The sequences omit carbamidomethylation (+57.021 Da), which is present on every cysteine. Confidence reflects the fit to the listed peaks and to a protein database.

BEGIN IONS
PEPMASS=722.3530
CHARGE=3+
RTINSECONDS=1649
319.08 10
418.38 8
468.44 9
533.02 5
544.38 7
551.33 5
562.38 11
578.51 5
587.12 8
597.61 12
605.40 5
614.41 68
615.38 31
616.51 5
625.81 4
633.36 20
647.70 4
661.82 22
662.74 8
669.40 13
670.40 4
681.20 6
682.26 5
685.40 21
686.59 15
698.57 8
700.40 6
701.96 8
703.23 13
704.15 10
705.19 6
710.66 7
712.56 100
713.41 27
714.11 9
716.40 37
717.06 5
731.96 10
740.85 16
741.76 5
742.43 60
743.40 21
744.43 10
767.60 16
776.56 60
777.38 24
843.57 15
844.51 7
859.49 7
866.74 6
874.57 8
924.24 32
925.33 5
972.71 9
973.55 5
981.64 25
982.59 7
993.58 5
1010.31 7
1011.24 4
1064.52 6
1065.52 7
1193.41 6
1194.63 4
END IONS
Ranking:
- KVMDQIDYAEETGAPVVDGK | 99%
PTMs: none; Chemical formula: C93H149N23O34S; Cleavages seen: 10 of 19; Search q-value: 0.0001; Precursor neutral mass: 2164.037 Da
Labelled peaks: 319.08 y3 | 418.38 y4 | 551.33 y11(2+) | 597.61 b10(2+) | 614.41 y6 | 615.38 y6 isotope | 661.82 b11(2+) | 685.40 y7 | 712.56 b12(2+) | 716.40 parent-H2O(3+) | 731.96 b13-H2O(2+) | 740.85 b13(2+) | 742.43 y8 | 743.40 y8 isotope | 767.60 b14-H2O(2+) | 776.56 b14(2+) | 843.57 y9 | 844.51 y9 isotope | 874.57 b16(2+) | 924.24 b17(2+) | 972.71 b18-H2O(2+) or y10 | 981.64 b18(2+) | 993.58 b8 | 1064.52 b9

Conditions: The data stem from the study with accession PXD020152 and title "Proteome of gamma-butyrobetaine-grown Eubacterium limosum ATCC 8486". The sample material stems from Eubacterium limosum. Experimental condition: strain: ATCC 8486; genome: CP019962.1; material: cells; treatment: gamma-butyrobetaine as growth substrate; dose: 50 mM; medium: defined anaerobic low salt medium. enzyme=trypsin. Data were collected on Orbitrap Fusion. MS2 resolution: low (0.5 m/z tolerance).